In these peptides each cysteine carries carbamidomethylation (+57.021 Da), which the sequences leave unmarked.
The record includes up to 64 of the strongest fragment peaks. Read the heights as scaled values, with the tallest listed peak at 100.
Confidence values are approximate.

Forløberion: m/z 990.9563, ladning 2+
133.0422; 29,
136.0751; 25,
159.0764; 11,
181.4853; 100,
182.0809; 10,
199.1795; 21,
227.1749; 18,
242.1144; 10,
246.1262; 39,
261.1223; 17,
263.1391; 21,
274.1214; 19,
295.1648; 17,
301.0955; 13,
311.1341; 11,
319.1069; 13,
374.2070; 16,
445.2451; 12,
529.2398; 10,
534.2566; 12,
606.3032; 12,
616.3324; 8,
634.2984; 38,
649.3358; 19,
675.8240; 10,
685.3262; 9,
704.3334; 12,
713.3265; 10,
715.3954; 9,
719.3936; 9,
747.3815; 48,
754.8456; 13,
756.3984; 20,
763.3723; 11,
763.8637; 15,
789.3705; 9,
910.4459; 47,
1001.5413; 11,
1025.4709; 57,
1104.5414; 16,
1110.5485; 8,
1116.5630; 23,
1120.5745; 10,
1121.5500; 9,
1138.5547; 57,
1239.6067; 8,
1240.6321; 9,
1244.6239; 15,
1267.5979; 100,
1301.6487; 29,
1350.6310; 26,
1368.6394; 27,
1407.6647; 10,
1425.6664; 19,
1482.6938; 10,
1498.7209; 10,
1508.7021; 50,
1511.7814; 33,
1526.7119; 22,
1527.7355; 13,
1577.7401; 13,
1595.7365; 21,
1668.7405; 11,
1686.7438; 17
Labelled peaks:
b10	1267.60
b8	1025.47
b9	1138.55
b13-H2O	1508.70
b6	747.38
b7	910.45
CI-CO internal	246.13
b5	634.30
immonium C(cam)	133.04
b11	1368.64
b11-H2O	1350.63
immonium Y	136.08
b13	1526.71
CI internal	274.12
b12	1425.67
b14	1686.74
y2	295.16
b13++	763.86
GTC internal	319.11
GTC-H2O internal	301.10
a5	606.30
b12-H2O++	704.33
b14-H2O	1668.74
TG internal	159.08
HLYD internal	529.24
b12-H2O	1407.66
b11-H2O++	675.82
a13	1498.72
y1	182.08
a10	1239.61
Peptide matches: {"YGYIHLYDLETGTCIY": "99%"}
Modified residues: only the fixed ones
Formula: C92H129N19O28S
Calculated monoisotopic mass: 1979.8975 Da
Matched intensity: 58%
Bonds covered: 11 of 15
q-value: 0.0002
Organism: Homo sapiens
Precursor neutral mass: 1979.898 Da
Cleavage: one end was not made by the enzyme
Residues the ladder does not order: Y1-H5

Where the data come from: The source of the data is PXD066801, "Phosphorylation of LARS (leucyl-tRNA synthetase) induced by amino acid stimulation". The sample originates from Homo sapiens. The study asks which post-translational modifications leucyl-tRNA synthetase (LARS) acquires when cells are stimulated with amino acids, linked to its lysosomal, mTORC1-activating role. FLAG-tagged LARS expressed in HEK293T cells was affinity-purified after 24 h amino acid starvation or after 1 h amino acid restimulation, and the LARS gel band was analysed for phosphorylation. The sample: strain: HEK293T; material: cells; genotype: overexpression of FLAG-tagged LARS; extract: anti-FLAG affinity purification, in-gel digest of LARS band. The enzyme used for digestion was trypsin. Which instrument? Orbitrap Eclipse.